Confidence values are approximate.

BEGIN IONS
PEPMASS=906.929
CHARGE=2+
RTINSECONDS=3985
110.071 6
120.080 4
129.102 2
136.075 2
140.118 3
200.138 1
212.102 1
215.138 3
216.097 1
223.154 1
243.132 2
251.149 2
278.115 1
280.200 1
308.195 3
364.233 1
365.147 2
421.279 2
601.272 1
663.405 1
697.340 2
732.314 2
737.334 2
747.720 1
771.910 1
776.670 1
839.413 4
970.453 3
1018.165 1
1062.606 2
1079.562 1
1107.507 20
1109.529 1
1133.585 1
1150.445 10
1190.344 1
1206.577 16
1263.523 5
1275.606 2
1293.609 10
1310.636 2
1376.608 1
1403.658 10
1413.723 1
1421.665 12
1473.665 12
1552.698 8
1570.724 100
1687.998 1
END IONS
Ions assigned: 278.115 y2 | 365.147 y3 | 601.272 y5 | 732.314 y6 | 1150.445 y10 | 1263.523 y11 | 1376.608 y12 | 1473.665 y13 | 737.334 y13++ | 1570.724 y14 | 243.132 b2 | 663.405 b6 | 1552.698 y14-H2O | 215.138 a2 | 216.097 internal SQ | 308.195 internal LPP | 421.279 internal LPPL | 110.071 H immonium
Peptide call: ELPPLISESDMHVSQM, probability 0.99
Mods: none | Calculated mass: 1811.8434 Da | Explained intensity: 59% | Backbone bonds with an ion: 9 of 15 | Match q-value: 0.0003 | Protein: Cullin-associated NEDD8-dissociated protein 1 (CAND1, A7MBJ5) | Protein positions: 696-711 | Species: Bos taurus | Order not fixed by the main ion series: E1-L2, S7-D10, H12-V13, Q15-M16

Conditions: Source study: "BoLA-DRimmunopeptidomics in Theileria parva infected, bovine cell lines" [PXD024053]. Organism(s): Bos taurus. Which protease was used? None; the peptides were measured undigested.